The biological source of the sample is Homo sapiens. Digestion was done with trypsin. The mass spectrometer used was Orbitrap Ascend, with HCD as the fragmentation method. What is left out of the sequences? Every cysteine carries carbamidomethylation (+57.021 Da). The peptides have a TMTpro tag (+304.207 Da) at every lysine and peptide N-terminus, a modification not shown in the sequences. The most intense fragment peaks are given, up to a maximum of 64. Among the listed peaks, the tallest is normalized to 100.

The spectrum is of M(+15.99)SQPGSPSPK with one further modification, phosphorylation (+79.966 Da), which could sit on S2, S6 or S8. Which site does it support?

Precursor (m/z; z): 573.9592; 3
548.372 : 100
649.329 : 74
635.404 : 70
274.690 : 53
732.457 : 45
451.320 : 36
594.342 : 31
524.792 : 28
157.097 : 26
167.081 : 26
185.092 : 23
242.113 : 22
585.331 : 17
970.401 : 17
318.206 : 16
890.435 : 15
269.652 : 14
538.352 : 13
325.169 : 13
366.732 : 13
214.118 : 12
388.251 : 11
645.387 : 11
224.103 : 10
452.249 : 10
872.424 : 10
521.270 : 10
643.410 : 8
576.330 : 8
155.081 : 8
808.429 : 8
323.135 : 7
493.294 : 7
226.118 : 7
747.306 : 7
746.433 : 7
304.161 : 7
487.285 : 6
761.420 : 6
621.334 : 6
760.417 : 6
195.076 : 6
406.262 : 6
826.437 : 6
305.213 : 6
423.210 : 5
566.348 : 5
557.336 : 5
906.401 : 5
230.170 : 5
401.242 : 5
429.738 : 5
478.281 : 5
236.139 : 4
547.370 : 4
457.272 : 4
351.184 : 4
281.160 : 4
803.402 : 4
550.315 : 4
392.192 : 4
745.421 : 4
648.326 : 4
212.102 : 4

Assigned site S2: M(+15.99)S(+79.97)QPGSPSPK. Looking at y7²⁺ at 487.285 and b3 at 747.306, the match is with S2, not with S6. Supporting ion data: y3²⁺ at 318.206, y3 at 635.404 and y4 at 732.457. Fit: S2, not S8.

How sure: near certain, 99%
Matched peaks: 155.081: int. PG | 157.097: int. SP-CO | 167.081: int. SP-H2O | 185.092: int. SP | 224.103: int. PGS-H2O | 226.118: int. QP | 242.113: int. PGS | 274.690: y2²⁺ | 305.213: tag ion | 318.206: y3²⁺ | 366.732: y4²⁺ | 401.242: y5-H2O²⁺ | 451.320: y1 | 452.249: b1 | 478.281: y7-H2O²⁺ | 487.285: y7²⁺ | 521.270: b2-H3PO4 | 548.372: y2 | 635.404: y3 | 649.329: b3-H3PO4 | 732.457: y4 | 747.306: b3 | 803.402: b5-H3PO4 | 890.435: b6-H3PO4 | 970.401: b6-H2O